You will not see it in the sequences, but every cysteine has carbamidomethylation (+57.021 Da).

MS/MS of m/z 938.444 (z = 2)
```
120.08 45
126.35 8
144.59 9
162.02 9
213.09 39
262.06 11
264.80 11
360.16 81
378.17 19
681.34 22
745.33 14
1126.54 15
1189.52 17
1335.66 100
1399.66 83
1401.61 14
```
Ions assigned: 120.08: imm(F) | 213.09: b2-18 | 360.16: b3-18 | 378.17: b3 | 745.33: y5 | 1189.52: y9 | 1335.66: y11-64 | 1399.66: y11
Proposed sequence: ETFVPLTDIDYPYM(ox)R
ID confidence: 0.90
Formula: C86H126N18O27S; Calculated monoisotopic mass: 1874.8761 Da; Intensity explained: 80%; From protein: Multifunctional fusion protein (LOC113493698, A0A7E5VGP8); Position in protein: 551-565; Protein's organism: Trichoplusia ni; Precursor neutral mass: 1874.873 Da

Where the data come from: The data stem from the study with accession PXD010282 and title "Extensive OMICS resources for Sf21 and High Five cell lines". Species listed for the study: Spodoptera frugiperda and Trichoplusia ni. Recorded for this sample: strain: High Five; material: cells; extract: tryptic peptides, high pH reversed-phase prefractionated; method: MaxQuant Andromeda peak list, HCD FTMS. Enzymatic digestion was performed using trypsin. Peaks come from MaxQuant's processed lists, in which most multiply charged fragments are given as 1+.